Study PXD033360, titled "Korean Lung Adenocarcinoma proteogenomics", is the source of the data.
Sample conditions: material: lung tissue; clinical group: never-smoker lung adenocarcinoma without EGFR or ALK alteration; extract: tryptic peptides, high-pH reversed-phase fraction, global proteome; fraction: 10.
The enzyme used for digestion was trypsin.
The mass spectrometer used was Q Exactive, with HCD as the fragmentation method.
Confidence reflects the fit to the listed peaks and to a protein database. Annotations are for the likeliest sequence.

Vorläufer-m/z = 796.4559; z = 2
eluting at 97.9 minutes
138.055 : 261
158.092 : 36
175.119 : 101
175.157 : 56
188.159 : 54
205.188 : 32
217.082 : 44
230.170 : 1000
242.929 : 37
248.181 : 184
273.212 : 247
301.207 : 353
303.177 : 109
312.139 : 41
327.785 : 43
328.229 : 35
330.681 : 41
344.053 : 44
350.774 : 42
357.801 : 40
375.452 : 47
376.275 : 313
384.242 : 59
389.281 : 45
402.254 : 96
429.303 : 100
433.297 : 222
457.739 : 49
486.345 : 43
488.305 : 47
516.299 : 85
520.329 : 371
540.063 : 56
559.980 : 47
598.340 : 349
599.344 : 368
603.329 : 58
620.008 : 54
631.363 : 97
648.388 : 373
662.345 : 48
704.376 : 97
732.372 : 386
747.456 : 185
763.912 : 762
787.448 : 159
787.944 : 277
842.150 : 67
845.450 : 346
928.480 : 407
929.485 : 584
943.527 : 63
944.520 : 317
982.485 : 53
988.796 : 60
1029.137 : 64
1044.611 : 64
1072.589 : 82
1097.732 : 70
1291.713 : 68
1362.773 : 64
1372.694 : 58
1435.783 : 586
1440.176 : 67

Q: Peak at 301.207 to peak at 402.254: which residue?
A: For a gap of 101.047, the match is threonine (T), with residue mass 101.048.

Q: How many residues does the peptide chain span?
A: A total of 11 residues.

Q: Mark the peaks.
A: 230.170 (whole tag) | 732.372 (b5) | 648.388 (y4) | 520.329 (y3) | 301.207 (b1) | 845.450 (b6) | 944.520 (b7) | 376.275 (y1) | 787.944 (p-NH3++) | 273.212 (a1) | 433.297 (y2) | 747.456 (y5) | 787.448 (p-H2O++) | 704.376 (a5) | 631.363 (y4-NH3) | 402.254 (b2) | 516.299 (b3) | 1072.589 (b8) | 1291.713 (y10) | 384.242 (b2-H2O) | 603.329 (b4) | 488.305 (a3)

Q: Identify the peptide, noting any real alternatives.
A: [+229.1629]-ATNSELVQSGK[+229.1629], very strong

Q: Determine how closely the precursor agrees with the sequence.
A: Using the theoretical m/z of 796.4564, one obtains an error of -0.6 ppm.

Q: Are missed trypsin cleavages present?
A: The peptide contains none.

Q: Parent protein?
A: Keratin, type I cytoskeletal 14 (KRT14, P02533), residues 318 to 328 (shared; other genes: 1).

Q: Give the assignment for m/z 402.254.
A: m/z 402.254 is labelled b2, which refers to the first 2 residues (AT), charge 1+.